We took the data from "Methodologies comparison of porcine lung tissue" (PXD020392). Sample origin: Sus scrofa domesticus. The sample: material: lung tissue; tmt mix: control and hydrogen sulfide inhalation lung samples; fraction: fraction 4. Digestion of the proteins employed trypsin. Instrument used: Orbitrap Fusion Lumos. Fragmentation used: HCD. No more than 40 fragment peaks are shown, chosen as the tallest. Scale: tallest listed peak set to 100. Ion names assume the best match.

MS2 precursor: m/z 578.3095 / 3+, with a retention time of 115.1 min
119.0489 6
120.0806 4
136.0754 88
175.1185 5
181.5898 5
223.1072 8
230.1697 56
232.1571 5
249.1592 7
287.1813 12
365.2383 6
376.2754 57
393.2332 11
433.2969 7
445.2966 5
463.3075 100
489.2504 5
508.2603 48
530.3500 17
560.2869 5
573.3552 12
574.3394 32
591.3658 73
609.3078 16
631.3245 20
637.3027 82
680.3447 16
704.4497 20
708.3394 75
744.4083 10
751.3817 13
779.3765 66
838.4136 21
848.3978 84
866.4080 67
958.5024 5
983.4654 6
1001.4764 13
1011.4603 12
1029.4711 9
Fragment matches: 136.0754 imm. Y, 230.1697 intact tag, 232.1571 y2^2, 287.1813 y3-H2O^2, 365.2383 a1, 376.2754 y1, 393.2332 b1, 445.2966 y2-H2O, 463.3075 y2, 508.2603 b2, 573.3552 y3-H2O, 574.3394 y3-NH3, 591.3658 y3, 609.3078 a3, 637.3027 b3, 680.3447 a4, 704.4497 y4, 708.3394 b4, 751.3817 a5, 779.3765 b5, 838.4136 a6, 848.3978 b6-H2O, 866.4080 b6, 1001.4764 a7, 1011.4603 b7-H2O, 1029.4711 b7
Call: (tmt)-YDEAASYIQSK(tmt)
How sure: confident, 99%
PTMs: a TMT 6/10/11-plex tag on the N-terminus and a TMT 6/10/11-plex tag on K11 | Elemental formula: C72[13C]8H123N15[15N]2O25 | Mass error: -1.1 ppm | Share of listed intensity explained: 90% | Backbone bonds with an ion: 10 of 10 | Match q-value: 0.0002 | Neutral mass: 1731.907 Da | Residues the ladder does not order: none